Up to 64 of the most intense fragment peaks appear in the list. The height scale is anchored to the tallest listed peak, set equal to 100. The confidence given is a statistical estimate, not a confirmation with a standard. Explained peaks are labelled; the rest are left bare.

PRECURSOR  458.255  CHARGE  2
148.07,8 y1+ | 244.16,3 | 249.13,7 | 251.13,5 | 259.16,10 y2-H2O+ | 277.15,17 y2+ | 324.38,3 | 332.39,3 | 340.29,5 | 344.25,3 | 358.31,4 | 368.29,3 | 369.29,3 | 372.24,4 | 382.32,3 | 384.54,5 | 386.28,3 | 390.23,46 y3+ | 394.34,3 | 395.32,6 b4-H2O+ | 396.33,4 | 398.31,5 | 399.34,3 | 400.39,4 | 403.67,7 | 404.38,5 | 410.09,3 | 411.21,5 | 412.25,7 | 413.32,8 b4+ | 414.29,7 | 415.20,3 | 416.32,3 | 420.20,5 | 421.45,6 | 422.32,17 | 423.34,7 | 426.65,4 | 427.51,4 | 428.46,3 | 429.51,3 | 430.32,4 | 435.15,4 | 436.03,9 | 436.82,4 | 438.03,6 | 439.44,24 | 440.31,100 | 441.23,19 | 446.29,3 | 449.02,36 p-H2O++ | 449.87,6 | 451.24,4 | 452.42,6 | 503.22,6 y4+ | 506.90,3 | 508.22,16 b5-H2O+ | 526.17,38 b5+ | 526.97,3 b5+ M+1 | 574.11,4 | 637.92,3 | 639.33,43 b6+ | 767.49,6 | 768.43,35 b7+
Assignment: EIVAIIEE [0.98]
PTMs: none; Elemental formula: C41H70N8O15; Intensity explained: 42%; Neutral mass: 914.495 Da; Stretches of unproven order: E1-A4

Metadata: Origin (species): Borreliella burgdorferi. Conditions of this sample: run type: fraction series; strain: B31-5A4; material: cell lysate; medium: BSK-II medium; extract: glycerol gradient 10-40% fraction; fraction: fraction 5. Enzyme used for proteolysis: trypsin. Run on LTQ Orbitrap Velos, fragmented with CID. Fragment m/z values are accurate only to about 0.5.